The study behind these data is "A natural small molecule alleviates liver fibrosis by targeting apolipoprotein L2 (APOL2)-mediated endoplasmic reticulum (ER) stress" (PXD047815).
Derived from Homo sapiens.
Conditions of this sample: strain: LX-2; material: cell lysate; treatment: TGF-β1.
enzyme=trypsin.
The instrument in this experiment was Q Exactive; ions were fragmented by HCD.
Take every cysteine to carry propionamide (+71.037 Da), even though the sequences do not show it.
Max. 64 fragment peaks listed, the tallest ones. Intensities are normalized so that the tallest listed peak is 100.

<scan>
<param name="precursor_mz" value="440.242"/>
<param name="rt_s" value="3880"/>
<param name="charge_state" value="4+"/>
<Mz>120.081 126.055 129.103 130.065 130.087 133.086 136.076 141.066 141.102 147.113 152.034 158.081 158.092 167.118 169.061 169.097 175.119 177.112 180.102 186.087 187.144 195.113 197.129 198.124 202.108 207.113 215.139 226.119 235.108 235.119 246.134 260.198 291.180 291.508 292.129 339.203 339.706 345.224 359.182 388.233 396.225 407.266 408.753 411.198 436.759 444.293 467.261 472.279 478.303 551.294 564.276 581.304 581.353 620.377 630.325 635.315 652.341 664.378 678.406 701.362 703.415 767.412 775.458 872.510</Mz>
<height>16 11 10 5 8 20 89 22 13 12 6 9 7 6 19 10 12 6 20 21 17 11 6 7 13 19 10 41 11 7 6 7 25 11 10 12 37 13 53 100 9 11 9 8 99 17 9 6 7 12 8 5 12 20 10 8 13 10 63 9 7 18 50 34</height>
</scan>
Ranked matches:
- ANPQLGAYAPPPHVIGR 0.99
Calculated mass: 1756.9373 Da; Matched intensity: 70%; Measured neutral mass: 1756.939 Da; Stretches of unproven order: A1-N2, P3-Q4, L5-G6, I15-G16
Annotation:
- 136.076: Y immonium
- 141.102: internal AP-CO
- 158.092: a2
- 167.118: internal PP-CO
- 169.061: b2-NH3
- 169.097: internal AP
- 175.119: y1
- 186.087: b2
- 195.113: internal PP
- 198.124: internal PQ-CO
- 207.113: internal AY-CO
- 226.119: internal PQ
- 235.108: internal AY
- 235.119: internal PH
- 291.180: y5 2+
- 291.508: y8 3+
- 292.129: internal GAY
- 339.203: internal PQL
- 339.706: y6 2+
- 345.224: y3
- 388.233: y7 2+
- 396.225: internal PQLG
- 411.198: b4
- 436.759: y8 2+
- 444.293: y4
- 467.261: internal PQLGA
- 472.279: y9 2+
- 564.276: b6-NH3
- 581.304: b6
- 581.353: y5
- 630.325: internal PQLGAY
- 635.315: b7-NH3
- 652.341: b7
- 678.406: y6
- 775.458: y7
- 872.510: y8